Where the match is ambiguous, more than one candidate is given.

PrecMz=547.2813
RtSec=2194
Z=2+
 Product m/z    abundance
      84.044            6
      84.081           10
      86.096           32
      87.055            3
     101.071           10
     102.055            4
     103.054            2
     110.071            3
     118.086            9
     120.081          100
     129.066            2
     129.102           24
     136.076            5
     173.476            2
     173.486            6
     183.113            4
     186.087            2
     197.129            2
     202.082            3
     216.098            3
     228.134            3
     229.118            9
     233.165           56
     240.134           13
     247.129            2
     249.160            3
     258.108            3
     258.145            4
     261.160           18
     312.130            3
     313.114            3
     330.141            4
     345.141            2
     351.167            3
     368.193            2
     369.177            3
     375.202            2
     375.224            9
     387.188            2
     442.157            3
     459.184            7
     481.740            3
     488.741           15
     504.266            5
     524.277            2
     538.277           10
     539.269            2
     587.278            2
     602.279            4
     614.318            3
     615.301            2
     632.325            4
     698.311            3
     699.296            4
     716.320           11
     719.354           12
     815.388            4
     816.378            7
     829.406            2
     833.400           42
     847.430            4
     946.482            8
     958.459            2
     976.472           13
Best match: FLNSQEKEV
How sure: firm
Runners-up: -
Molecular formula: C48H76N12O17 | Precursor mass error: +2.7 ppm | Bonds covered: 8 of 8 | Protein: Testis-specific Y-encoded-like protein 5 (TSPYL5, Q86VY4) | Location: 265-273
Interpreted peaks: 84.044 [imm. E-H2O]; 84.081 [imm. K-NH3]; 86.096 [imm. L/I]; 87.055 [imm. N]; 101.071 [imm. Q]; 102.055 [imm. E]; 118.086 [y1]; 120.081 [imm. F]; 202.082 [int. NS]; 216.098 [int. SQ]; 228.134 [int. LN]; 229.118 [y2-H2O]; 233.165 [a2]; 240.134 [int. EK-H2O]; 247.129 [y2]; 258.108 [int. QE]; 258.145 [int. EK]; 261.160 [b2]; 312.130 [int. NSQ-H2O]; 330.141 [int. NSQ]; 345.141 [int. SQE]; 369.177 [int. EKE-H2O]; 375.202 [b3]; 375.224 [y3]; 387.188 [int. EKE]; 459.184 [int. NSQE]; 488.741 [b8^2]; 504.266 [y4]; 538.277 [p-H2O^2]; 614.318 [y5-H2O]; 615.301 [y5-NH3]; 632.325 [y5]; 719.354 [y6]; 815.388 [y7-H2O]; 816.378 [y7-NH3]; 833.400 [y7]; 847.430 [b7]; 946.482 [y8]; 958.459 [b8-H2O]; 976.472 [b8]

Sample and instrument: Organism: Homo sapiens. Measurement was carried out with no protease digestion. The instrument was Orbitrap Fusion, and the fragmentation method was HCD.